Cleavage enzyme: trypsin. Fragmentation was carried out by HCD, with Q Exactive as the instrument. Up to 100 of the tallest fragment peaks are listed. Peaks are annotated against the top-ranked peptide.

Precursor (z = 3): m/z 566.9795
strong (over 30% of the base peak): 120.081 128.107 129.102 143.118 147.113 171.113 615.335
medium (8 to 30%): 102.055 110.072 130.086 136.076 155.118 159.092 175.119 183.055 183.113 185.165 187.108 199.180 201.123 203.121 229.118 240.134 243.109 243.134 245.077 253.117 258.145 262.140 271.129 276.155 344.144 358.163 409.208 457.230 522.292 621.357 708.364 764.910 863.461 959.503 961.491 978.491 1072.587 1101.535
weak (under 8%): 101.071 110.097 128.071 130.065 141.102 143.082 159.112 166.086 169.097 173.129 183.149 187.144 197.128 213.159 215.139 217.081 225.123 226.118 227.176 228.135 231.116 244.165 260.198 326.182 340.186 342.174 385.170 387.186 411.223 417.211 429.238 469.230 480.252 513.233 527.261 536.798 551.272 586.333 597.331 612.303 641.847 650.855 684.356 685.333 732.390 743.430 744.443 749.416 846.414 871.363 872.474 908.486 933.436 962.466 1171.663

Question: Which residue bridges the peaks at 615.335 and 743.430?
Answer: The step is 128.095; lysine (K) has residue mass 128.095 and matches it.

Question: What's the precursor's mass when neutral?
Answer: With 1.00728 as the proton mass, (m/z − 1.00728) × 3 = 1697.917 Da.

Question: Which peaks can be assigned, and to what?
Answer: 147.11 is y1 +K | 276.16 is y2 +E | 615.34 is y5 +PLE | 743.43 is y6 +K | 872.47 is y7 +E | 959.50 is y8 +S | 480.25 is y8^2+ | 1072.59 is y9 +L | 536.80 is y9^2+ | 1171.66 is y10 +V | 586.33 is y10^2+ | 650.86 is y11^2+ +E | 708.36 is y12^2+ +D | 764.91 is y13^2+ +L | 171.11 is b2 +AV | 129.10 is y1-H2O | 130.09 is y1-NH3 | 258.15 is y2-H2O | 387.19 is y3-H2O | 641.85 is y11-H2O^2+ | 143.12 is a2 | 340.19 is internal PLE | 344.14 is internal DEV | 358.16 is internal LDE | 429.24 is internal EVLS | 457.23 is internal VLDE | 469.23 is internal PLEE | 102.06 is imm. E

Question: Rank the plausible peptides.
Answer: AVLDEVLSEKPLEEK
Probability correct: 99%